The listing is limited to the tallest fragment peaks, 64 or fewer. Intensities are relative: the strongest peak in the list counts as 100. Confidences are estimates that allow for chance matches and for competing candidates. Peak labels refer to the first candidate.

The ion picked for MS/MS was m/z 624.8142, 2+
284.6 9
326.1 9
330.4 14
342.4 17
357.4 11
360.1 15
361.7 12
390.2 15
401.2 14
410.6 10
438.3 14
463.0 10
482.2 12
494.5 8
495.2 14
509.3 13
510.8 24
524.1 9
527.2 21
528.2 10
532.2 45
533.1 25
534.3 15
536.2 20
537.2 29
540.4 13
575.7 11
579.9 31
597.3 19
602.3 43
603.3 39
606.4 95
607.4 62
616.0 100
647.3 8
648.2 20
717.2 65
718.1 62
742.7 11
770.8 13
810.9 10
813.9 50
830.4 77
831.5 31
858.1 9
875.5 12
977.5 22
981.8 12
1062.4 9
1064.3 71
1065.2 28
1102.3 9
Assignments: y3 = 390.2, b4-H2O = 401.2, b5 = 532.2, y5 = 602.3, precursor-H2O 2+ = 616.0, b6 = 647.3, y6 = 717.2, y7 = 830.4, y7 13C = 831.5, y8 = 977.5, y9 = 1064.3, y9 13C = 1065.2, b10 = 1102.3
Top hit: IASFLDPDGWK (99%)
Bonds covered: 7 of 10 | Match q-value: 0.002 | Measured neutral mass: 1247.614 Da | Residues whose order the peaks leave open: I1-A2, P7-D8, G9-W10

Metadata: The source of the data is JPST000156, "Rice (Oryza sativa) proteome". This sample is of Oryza sativa origin. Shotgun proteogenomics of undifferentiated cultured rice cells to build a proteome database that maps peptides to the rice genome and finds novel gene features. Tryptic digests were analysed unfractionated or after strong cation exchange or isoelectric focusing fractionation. Sample conditions: material: undifferentiated cultured cells; extract: tryptic digest; fraction: IEF fraction 1. The peptides come from proteins digested with trypsin. Recorded on LTQ Orbitrap. The fragment scans are low resolution (about ±0.5 m/z).